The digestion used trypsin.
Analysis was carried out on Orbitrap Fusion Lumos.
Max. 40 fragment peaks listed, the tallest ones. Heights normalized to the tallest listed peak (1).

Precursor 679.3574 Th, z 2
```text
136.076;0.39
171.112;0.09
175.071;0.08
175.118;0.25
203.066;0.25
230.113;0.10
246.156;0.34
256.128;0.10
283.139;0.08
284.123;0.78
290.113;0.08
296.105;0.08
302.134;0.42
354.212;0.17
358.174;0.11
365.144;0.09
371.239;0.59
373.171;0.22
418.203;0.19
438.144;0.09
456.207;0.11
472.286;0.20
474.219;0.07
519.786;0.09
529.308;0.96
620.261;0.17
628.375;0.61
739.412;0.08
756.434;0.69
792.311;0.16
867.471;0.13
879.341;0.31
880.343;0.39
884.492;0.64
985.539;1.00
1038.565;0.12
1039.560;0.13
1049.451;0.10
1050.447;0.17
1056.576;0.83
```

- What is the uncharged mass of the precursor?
  Mass (neutral) 1356.700 Da, computed as (m/z − 1.00728) × 2.

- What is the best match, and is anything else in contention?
  1) DSVATQQVGTPVR (prob. 0.99)

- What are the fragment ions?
  175.118 y1 +R; 371.239 y3 +PV; 472.286 y4 +T; 529.308 y5 +G; 628.375 y6 +V; 756.434 y7 +Q; 884.492 y8 +Q; 985.539 y9 +T; 1056.576 y10 +A; 203.066 b2 +DS; 302.134 b3 +V; 373.171 b4 +A; 474.219 b5 +T; 354.212 y3-NH3; 739.412 y7-NH3; 867.471 y8-NH3; 1038.565 y10-H2O; 519.786 y10-H2O++; 284.123 b3-H2O; 456.207 b5-H2O; 175.071 a2; 171.112 int. VA; 230.113 int. TQ; 256.128 int. GTP; 358.174 int. TQQ; 1039.560 y10-H2O iso1

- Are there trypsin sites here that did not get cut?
  Zero missed sites.

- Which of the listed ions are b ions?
  b2, b3, b4 and b5.

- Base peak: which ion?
  You are looking at y9 at m/z 985.539, which corresponds to the last 9 residues (TQQVGTPVR), charge 1+.